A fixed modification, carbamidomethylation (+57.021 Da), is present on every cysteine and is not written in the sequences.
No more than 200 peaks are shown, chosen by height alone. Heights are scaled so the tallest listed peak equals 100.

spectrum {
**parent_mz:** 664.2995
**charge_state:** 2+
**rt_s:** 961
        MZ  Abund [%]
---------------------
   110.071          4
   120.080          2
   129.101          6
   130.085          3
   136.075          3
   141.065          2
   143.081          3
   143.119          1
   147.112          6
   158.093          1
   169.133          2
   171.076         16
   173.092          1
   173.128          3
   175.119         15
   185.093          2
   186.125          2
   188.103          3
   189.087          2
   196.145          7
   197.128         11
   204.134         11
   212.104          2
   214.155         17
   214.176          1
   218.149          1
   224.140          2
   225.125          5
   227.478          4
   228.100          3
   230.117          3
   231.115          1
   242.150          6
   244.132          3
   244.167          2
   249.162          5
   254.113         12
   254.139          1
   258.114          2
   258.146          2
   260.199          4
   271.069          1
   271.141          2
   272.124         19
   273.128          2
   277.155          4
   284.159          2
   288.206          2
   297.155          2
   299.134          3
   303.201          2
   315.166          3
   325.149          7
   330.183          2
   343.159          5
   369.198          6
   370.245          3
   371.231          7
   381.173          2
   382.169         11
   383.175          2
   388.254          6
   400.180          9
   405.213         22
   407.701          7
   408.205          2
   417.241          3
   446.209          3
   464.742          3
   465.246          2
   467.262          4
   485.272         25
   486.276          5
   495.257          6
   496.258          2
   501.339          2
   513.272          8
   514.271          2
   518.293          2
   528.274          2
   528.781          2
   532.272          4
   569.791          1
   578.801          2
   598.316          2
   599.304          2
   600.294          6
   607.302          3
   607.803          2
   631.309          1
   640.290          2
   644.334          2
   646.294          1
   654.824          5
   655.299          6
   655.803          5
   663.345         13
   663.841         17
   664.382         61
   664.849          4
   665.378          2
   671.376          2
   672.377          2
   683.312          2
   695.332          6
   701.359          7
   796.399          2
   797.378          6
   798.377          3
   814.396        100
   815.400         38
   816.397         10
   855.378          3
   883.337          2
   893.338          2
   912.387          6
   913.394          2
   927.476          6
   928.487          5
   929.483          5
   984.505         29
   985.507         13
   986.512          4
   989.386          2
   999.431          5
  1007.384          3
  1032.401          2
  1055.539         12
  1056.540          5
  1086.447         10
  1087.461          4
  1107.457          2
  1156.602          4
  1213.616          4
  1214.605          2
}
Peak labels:
mz,ion
147.112,y1
204.134,y2
303.201,y3
417.241,y4
532.272,y5
695.332,y6
855.378,y7
912.387,y8
999.431,y9
1086.447,y10
242.150,b2
129.101,y1-H2O
130.085,y1-NH3
186.125,y2-H2O
224.140,b2-H2O
225.125,b2-NH3
893.338,b8-H2O
1007.384,b9-H2O
1107.457,b10-NH3
214.155,a2
655.299,prec-H2O++
136.075,imm Y
655.803,prec-H2O++ isotope
913.394,y8 isotope
Putative peptide: QLSSGCYDNVGK [0.99]
Mods: only the fixed ones | Monoisotopic mass: 1326.5874 Da | Matched intensity: 14% | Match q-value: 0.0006 | Taxon: Bos taurus | Specificity: one end was not made by the enzyme

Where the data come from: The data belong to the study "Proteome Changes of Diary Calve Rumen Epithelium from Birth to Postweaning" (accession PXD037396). The sample analysed here came from Bos taurus. Experimental condition: strain: Holstein; material: rumen epithelium. Enzyme used for proteolysis: trypsin. The mass spectrometer used was Q Exactive HF, with HCD as the fragmentation method.